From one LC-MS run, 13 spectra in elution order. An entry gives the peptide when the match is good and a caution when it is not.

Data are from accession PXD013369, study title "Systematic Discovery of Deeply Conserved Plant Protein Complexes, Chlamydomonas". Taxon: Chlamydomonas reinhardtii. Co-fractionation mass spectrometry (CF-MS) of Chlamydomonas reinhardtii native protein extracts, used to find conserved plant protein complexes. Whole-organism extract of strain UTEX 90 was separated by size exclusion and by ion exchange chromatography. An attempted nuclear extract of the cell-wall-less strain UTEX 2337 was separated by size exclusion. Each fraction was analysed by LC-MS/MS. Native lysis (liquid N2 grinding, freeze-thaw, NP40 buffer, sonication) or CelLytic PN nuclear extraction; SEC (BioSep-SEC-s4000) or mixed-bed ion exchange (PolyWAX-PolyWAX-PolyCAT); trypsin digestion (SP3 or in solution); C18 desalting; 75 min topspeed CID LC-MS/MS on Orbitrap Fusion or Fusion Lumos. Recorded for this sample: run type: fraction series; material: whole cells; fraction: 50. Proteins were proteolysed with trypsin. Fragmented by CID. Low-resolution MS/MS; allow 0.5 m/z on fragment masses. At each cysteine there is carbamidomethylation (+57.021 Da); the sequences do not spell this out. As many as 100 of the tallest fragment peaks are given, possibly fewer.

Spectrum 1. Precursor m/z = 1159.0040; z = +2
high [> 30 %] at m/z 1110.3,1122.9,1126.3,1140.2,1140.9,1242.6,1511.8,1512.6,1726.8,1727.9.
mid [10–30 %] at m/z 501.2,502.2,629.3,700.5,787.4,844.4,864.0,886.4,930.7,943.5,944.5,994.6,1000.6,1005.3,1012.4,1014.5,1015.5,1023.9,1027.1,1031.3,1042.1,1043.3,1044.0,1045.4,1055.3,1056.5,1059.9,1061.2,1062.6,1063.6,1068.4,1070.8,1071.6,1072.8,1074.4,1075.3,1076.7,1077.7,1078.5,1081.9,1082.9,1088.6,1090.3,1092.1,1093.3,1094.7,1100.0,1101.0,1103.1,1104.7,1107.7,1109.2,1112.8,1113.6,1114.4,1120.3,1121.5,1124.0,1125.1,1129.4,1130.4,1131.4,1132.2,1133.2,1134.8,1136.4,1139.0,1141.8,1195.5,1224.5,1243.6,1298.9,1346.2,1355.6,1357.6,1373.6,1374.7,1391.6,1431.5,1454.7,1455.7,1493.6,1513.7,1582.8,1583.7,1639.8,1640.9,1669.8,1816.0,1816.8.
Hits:
1) GTSATGDSGAGPDGGNAGGEAGAGPEAK via the M+1 peak (confidence 99%)
Labelled peaks:
  501.2 y5
  629.3 y7
  700.5 y8
  787.4 b10-18
  844.4 b11-18
  864.0 y21^2+
  886.4 y10
  943.5 y11
  1000.6 y24^2+
  1014.5 y12
  1015.5 y12 M+1
  1074.4 b13
  1075.3 b13 M+1
  1113.6 b14-18
  1131.4 b14
  1242.6 y15
  1243.6 y15 M+1
  1355.6 b17-18
  1357.6 y16
  1373.6 b17
  1374.7 b17 M+1
  1454.7 y17
  1455.7 y17 M+1
  1511.8 y18
  1582.8 y19
  1583.7 y19 M+1
  1639.8 y20
  1640.9 y20 M+1
  1669.8 b21-18
  1726.8 y21

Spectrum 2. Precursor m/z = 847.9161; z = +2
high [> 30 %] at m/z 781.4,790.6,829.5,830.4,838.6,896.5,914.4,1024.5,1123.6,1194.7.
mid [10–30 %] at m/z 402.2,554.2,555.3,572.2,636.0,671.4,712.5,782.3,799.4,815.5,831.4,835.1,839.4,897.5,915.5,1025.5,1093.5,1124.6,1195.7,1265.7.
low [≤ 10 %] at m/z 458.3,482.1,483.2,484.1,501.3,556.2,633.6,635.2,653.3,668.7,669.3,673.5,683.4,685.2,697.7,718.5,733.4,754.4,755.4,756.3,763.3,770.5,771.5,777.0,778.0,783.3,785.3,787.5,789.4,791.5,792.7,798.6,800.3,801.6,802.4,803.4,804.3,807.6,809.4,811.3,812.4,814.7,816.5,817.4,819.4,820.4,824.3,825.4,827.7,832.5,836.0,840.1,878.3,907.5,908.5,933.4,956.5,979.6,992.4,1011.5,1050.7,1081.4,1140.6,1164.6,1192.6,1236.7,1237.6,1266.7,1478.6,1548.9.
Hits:
1) N(deam)GVSAAAVKDPESYSAK (confidence 98%)
Labelled peaks:
  402.2 a5
  483.2 b6-18
  501.3 b6
  554.2 b7-18
  555.3 y5 or b7-17
  572.2 b7
  653.3 b8-18
  671.4 b8
  712.5 y14^2+
  763.3 y7-18
  781.4 y7
  782.3 y7 M+1
  790.6 y16^2+
  799.4 b9
  800.3 b9 M+1
  838.6 precursor-18^2+
  896.5 y8
  914.4 b10
  915.5 b10 M+1
  1011.5 b11
  1024.5 y9
  1025.5 y9 M+1
  1123.6 y10
  1124.6 y10 M+1
  1140.6 b12
  1194.7 y11
  1195.7 y11 M+1
  1265.7 y12
  1266.7 y12 M+1

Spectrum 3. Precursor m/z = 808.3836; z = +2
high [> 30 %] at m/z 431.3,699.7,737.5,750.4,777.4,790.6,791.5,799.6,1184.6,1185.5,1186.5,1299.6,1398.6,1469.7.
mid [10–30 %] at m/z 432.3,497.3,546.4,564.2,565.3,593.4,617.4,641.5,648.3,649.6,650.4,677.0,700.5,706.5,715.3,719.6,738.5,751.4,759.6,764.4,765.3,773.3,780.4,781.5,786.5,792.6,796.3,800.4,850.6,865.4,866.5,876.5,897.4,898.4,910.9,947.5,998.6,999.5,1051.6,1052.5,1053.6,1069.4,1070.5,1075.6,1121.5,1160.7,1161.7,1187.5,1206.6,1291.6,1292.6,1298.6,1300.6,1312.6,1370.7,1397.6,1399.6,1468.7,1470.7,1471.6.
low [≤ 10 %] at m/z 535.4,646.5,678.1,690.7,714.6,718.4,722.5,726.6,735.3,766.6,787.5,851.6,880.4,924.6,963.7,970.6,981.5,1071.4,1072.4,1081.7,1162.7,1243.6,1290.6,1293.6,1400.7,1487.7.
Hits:
1) FRMEGEFTADNVAK via the M+1 peak (confidence 99%)
Labelled peaks:
  431.3 y4
  546.4 y5 or b4-18
  564.2 b4
  617.4 y6
  718.4 y7
  750.4 b6
  865.4 y8
  880.4 b7-17
  897.4 b7
  998.6 b8
  1051.6 y10
  1052.5 b9-17
  1053.6 b9-17 M+1
  1069.4 b9
  1184.6 b10
  1298.6 b11
  1397.6 b12
  1468.7 b13

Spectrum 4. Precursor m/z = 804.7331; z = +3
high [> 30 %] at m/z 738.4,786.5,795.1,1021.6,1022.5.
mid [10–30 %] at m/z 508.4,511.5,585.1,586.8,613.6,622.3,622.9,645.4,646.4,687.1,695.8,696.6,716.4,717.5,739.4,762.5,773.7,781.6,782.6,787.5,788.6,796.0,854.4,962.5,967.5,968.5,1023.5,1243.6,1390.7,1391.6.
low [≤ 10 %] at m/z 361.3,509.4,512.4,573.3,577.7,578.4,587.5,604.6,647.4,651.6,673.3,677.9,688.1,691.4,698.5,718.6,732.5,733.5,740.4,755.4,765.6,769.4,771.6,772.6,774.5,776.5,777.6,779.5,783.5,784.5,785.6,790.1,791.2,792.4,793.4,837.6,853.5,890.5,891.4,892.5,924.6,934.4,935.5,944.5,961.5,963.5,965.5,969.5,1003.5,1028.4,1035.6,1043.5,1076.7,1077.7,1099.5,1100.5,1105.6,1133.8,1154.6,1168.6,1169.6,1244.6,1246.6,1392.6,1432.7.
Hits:
1) GTVQSARDEVEAFPSVPDHEIK via the M+1 peak (confidence 99%)
Labelled peaks:
  508.4 y4-18
  511.5 y9^2+
  585.1 y10^2+
  586.8 b11^2+
  622.3 b12^2+
  695.8 b13^2+
  738.4 y6
  739.4 y6 M+1
  785.6 y21^3+
  924.6 y8
  944.5 b9
  1021.6 y9
  1022.5 y9 M+1
  1043.5 b10
  1076.7 b20^2+
  1168.6 y10
  1169.6 y10 M+1
  1243.6 b12
  1244.6 b12 M+1
  1390.7 b13
  1391.6 b13 M+1

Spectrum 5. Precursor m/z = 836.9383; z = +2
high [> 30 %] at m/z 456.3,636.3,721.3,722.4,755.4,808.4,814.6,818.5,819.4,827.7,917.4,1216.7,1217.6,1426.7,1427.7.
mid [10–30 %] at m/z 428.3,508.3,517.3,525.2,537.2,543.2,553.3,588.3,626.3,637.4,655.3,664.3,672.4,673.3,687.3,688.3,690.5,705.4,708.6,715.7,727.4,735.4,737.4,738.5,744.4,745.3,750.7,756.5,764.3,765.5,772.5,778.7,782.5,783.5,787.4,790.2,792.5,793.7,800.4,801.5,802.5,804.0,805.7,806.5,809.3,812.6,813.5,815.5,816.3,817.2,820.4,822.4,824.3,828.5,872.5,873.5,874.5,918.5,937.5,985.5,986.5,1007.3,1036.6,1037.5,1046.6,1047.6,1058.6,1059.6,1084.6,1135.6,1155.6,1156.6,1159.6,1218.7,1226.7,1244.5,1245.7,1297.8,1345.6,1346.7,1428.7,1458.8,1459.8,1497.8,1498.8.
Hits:
1) GRLEGLETEVAAAEAR via the M+1 peak (confidence 99%)
Labelled peaks:
  428.3 a4 or y4-18
  456.3 b4
  517.3 y5
  588.3 y6
  626.3 b6
  687.3 y7
  688.3 y7 M+1
  727.4 a7
  737.4 b7-18
  755.4 b7
  756.5 b7 M+1
  808.4 y15^2+
  827.7 precursor-18^2+
  917.4 y9
  918.5 y9 M+1
  985.5 b9
  986.5 b9 M+1
  1046.6 y10
  1047.6 y10 M+1
  1084.6 b10
  1155.6 b11
  1159.6 y11
  1216.7 y12
  1217.6 y12 M+1
  1226.7 b12
  1297.8 b13
  1345.6 y13
  1346.7 y13 M+1
  1426.7 b14
  1427.7 b14 M+1
  1458.8 y14
  1459.8 y14 M+1
  1497.8 b15
  1498.8 b15 M+1

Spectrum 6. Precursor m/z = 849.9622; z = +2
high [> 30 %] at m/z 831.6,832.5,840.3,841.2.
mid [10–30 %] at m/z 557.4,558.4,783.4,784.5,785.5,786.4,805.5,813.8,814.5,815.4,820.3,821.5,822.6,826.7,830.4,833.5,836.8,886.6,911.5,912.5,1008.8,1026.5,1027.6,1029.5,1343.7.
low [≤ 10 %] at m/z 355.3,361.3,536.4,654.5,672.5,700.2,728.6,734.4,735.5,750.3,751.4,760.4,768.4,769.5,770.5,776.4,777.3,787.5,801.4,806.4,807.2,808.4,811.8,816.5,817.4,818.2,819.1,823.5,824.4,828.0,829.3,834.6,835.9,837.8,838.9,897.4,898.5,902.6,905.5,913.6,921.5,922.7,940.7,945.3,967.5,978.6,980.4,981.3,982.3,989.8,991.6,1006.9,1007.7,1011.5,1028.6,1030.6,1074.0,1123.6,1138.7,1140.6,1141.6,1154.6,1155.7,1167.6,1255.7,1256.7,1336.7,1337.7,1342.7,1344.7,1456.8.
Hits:
1) QLLSTQDAGPEPVTLK via the M+2 peak (confidence 95%)
Labelled peaks:
  355.3 b3
  361.3 y3
  557.4 y5
  654.5 b6-17
  728.6 y14^2+
  768.4 b7-18
  783.4 y7
  786.4 b7
  787.5 b7 M+1
  897.4 b9-17
  898.5 b9-17 M+1
  911.5 y9
  1011.5 b10
  1026.5 y10
  1123.6 b11-17
  1140.6 b11
  1154.6 y11
  1255.7 y12
  1336.7 b13
  1342.7 y13

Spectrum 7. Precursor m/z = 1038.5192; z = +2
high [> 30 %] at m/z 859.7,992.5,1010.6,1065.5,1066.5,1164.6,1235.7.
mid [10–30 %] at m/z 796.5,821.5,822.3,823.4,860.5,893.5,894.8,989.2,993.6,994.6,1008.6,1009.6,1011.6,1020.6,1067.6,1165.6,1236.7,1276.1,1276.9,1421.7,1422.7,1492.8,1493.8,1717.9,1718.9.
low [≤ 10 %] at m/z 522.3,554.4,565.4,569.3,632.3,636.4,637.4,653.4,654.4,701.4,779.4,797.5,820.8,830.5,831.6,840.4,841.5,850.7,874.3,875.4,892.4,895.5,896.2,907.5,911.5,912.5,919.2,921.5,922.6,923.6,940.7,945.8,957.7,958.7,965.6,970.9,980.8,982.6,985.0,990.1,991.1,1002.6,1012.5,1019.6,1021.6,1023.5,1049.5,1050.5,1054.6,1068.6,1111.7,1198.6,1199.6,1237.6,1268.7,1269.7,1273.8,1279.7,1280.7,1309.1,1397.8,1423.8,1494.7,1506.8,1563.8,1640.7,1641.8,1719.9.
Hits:
1) GGATAPGAAWAVGPDGGLGGGPGPK via the M+1 peak (confidence 99%)
Labelled peaks:
  565.4 b8-18
  569.3 y7
  636.4 b9-18
  654.4 b9
  779.4 y10-17
  796.5 y10
  797.5 y10 M+1
  822.3 b10-18
  840.4 b10
  841.5 b10 M+1
  859.7 y20^2+
  893.5 b11-18 or y11-18
  911.5 y11 or b11
  982.6 a12
  992.5 b12-18
  993.6 b12-18 M+1
  1008.6 y12
  1010.6 b12
  1011.6 b12 M+1
  1049.5 b13-18
  1050.5 b13-18 M+1
  1065.5 y13
  1066.5 y13 M+1
  1067.6 b13
  1068.6 b13 M+1
  1164.6 y14
  1165.6 y14 M+1
  1235.7 y15
  1236.7 y15 M+1
  1279.7 b15
  1280.7 b15 M+1
  1421.7 y16
  1422.7 y16 M+1
  1492.8 y17
  1493.8 y17 M+1
  1506.8 b18
  1717.9 y20
  1718.9 y20 M+1

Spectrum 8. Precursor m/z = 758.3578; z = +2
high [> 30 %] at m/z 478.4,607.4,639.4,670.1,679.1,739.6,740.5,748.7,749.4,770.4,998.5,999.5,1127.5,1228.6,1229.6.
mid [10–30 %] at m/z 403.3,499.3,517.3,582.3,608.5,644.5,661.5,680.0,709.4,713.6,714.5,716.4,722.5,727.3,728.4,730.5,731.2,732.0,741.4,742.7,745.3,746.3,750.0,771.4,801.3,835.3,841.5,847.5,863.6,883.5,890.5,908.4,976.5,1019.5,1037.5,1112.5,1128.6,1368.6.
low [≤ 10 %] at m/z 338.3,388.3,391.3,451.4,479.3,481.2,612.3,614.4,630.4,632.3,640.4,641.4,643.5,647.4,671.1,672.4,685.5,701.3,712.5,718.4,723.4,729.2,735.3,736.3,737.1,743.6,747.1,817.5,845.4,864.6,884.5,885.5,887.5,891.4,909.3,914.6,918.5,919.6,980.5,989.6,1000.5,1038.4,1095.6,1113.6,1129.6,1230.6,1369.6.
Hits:
1) ASQTEDLYESMLK via the M+1 peak (confidence 99%)
Labelled peaks:
  388.3 b4
  391.3 y3
  478.4 y4
  479.3 y4 M+1
  499.3 b5-18
  517.3 b5
  607.4 y5
  608.5 y5 M+1
  614.4 b6-18
  632.3 b6
  679.1 y11^2+
  722.5 y12^2+
  727.3 b7-18
  745.3 b7
  748.7 precursor-18^2+
  770.4 y6
  771.4 y6 M+1
  883.5 y7
  884.5 y7 M+1
  890.5 b8-18
  908.4 b8
  980.5 y8-18
  998.5 y8
  999.5 y8 M+1
  1019.5 b9-18
  1037.5 b9
  1038.4 b9 M+1
  1127.5 y9
  1128.6 y9 M+1
  1228.6 y10
  1229.6 y10 M+1
  1368.6 b12
  1369.6 b12 M+1

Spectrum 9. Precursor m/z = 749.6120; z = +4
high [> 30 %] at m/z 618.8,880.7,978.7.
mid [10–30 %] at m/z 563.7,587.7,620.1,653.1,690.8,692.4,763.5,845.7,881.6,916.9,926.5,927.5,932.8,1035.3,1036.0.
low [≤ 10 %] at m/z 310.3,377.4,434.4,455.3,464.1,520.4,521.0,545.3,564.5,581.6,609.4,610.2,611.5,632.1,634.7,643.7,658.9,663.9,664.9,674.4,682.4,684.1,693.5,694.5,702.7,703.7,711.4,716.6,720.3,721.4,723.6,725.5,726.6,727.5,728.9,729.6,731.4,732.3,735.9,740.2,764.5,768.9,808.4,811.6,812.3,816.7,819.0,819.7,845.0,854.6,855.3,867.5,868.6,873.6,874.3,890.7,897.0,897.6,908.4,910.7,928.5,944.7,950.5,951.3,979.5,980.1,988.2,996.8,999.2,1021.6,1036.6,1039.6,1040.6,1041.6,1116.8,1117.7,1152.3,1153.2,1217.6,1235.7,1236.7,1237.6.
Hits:
1) DGVGHNIDFHAVTGPGGGAPVLYAEEGETK via the M+1 peak (confidence 98%)
Labelled peaks:
  377.4 y3
  434.4 y4
  563.7 y5 or b18^3+
  587.7 b19^3+
  618.8 y11^2+
  620.1 b20^3+
  653.1 b21^3+
  674.4 y6-18
  690.8 b22^3+
  692.4 y6
  763.5 y7
  764.5 y7 M+1
  808.4 b8
  845.0 b18^2+
  880.7 b19^2+
  916.9 y19^2+ or b28^3+
  926.5 y8
  927.5 y8 M+1
  950.5 b29^3+
  978.7 b21^2+
  1035.3 b22^2+
  1039.6 y9
  1040.6 y9 M+1
  1116.8 b23^2+
  1235.7 y11
  1236.7 y11 M+1

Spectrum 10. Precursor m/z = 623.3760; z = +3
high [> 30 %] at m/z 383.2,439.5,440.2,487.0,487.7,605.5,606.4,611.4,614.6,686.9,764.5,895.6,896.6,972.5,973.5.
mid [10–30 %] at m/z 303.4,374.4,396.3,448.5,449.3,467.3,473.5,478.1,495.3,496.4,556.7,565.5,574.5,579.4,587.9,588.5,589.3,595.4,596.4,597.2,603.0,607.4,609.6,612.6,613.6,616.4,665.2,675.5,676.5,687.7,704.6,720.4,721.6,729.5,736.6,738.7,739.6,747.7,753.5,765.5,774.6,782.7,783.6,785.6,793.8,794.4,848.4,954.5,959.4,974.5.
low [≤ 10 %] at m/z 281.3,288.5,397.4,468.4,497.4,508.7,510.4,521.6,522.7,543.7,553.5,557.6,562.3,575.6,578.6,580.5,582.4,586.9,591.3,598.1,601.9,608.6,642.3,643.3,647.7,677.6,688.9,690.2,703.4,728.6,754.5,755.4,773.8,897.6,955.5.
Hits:
1) RLALQLSIPTVTTVAGAR via the M+1 peak (confidence 99%)
Labelled peaks:
  303.4 y3
  374.4 y4
  473.5 y5
  487.0 y10^2+
  543.7 y11^2+
  574.5 y6
  575.6 y6 M+1
  582.4 b5
  586.9 y12^2+
  597.2 b11^2+
  647.7 b12^2+
  675.5 y7
  676.5 y7 M+1
  747.7 b14^2+
  774.6 y8
  782.7 b7
  895.6 b8
  896.6 b8 M+1
  972.5 y10
  973.5 y10 M+1

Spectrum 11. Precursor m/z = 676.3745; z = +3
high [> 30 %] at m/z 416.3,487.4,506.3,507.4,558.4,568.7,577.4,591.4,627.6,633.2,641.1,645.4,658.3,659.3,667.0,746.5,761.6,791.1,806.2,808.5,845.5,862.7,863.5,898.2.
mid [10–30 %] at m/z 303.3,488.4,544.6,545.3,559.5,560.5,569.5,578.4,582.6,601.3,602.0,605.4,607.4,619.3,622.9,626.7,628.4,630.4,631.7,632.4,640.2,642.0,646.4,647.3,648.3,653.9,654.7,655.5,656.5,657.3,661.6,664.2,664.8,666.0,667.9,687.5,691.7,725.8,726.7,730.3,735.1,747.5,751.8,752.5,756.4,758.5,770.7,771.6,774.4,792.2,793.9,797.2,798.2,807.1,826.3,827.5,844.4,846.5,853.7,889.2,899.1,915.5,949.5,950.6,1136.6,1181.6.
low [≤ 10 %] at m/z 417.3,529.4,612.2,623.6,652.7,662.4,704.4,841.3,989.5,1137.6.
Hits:
1) FDLGLLHGLGSAVTSAALAGR via the M+1 peak (confidence 99%)
Labelled peaks:
  303.3 y3
  416.3 y4
  417.3 y4 M+1
  487.4 y5
  488.4 y5 M+1
  558.4 y6
  591.4 b12^2+
  641.1 b13^2+
  645.4 y7
  646.4 y7 M+1
  691.7 b14^2+
  735.1 b15^2+
  746.5 y8
  747.5 y8 M+1
  761.6 b16-18^2+
  770.7 b16^2+
  806.2 b17^2+
  845.5 y9
  846.5 y9 M+1
  862.7 b18^2+
  898.2 b19^2+
  1181.6 b12

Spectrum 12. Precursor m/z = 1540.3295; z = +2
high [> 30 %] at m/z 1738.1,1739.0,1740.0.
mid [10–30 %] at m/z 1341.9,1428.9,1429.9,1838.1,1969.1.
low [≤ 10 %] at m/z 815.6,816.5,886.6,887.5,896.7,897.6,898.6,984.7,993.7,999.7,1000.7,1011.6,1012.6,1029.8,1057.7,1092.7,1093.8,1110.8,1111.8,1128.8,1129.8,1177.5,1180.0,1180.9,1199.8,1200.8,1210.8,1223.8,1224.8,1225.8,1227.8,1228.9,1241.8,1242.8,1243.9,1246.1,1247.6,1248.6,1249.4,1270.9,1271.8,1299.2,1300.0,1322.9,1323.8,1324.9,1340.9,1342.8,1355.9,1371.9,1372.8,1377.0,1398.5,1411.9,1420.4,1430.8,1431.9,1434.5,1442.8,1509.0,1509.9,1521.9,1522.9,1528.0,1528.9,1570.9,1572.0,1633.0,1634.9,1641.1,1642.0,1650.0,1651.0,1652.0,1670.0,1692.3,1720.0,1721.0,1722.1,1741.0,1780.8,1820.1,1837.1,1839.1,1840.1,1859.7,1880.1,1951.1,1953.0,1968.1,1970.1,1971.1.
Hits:
1) VLAGGSAVQLDVMVPLVGTAAELAN(deam)QEGLVR via the M+1 peak (confidence 45%)
2) VLAGGSAVQ(deam)LDVMVPLVGTAAELANQEGLVR via the M+1 peak (confidence 30%)
3) VLAGGSAVQLDVMVPLVGTAAELANQ(deam)EGLVR via the M+1 peak (confidence 15%)
Labelled peaks for the leading candidate:
  887.5 y8
  1011.6 b11
  1012.6 b11 M+1
  1110.8 b12
  1111.8 y10-18
  1223.8 b13-18
  1241.8 b13
  1242.8 b13 M+1
  1322.9 b14-18
  1323.8 b14-17
  1324.9 b14-17 M+1
  1340.9 b14
  1372.8 y13
  1429.9 y14
  1430.8 y14 M+1
  1650.0 b17
  1721.0 y17-18
  1739.0 y17
  1740.0 y17 M+1
  1838.1 y18
  1839.1 y18 M+1
  1969.1 y19
  1970.1 y19 M+1

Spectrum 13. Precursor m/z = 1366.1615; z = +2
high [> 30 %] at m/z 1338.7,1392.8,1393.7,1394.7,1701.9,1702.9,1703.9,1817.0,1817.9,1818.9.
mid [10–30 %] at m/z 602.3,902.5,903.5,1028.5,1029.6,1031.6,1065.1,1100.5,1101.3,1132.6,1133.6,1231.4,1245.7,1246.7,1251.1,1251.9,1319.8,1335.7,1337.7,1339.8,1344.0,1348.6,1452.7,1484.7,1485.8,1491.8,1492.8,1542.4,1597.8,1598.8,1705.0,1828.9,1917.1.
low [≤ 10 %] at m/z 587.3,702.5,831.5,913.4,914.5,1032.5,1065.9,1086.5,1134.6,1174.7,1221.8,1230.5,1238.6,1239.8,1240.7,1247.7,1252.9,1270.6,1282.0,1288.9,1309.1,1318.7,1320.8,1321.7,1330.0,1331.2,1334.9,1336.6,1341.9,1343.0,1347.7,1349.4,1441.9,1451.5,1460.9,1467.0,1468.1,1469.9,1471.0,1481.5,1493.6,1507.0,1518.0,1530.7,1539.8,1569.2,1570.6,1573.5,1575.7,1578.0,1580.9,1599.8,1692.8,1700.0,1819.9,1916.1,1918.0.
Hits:
1) TQWDAPDVDPLVFLTEAEDESVPR via the M+2 peak (confidence 90%)
Labelled peaks:
  587.3 y5
  602.3 b5
  702.5 y6
  831.5 y7
  902.5 y8
  903.5 y8 M+1
  913.4 b8
  1028.5 b9
  1031.6 y9
  1032.5 y9 M+1
  1132.6 y10
  1238.6 b11
  1245.7 y11
  1337.7 b12
  1392.8 y12
  1484.7 b13
  1485.8 b13 M+1
  1491.8 y13
  1580.9 b14-17
  1597.8 b14
  1598.8 b14 M+1
  1701.9 y15
  1817.0 y16
  1916.1 y17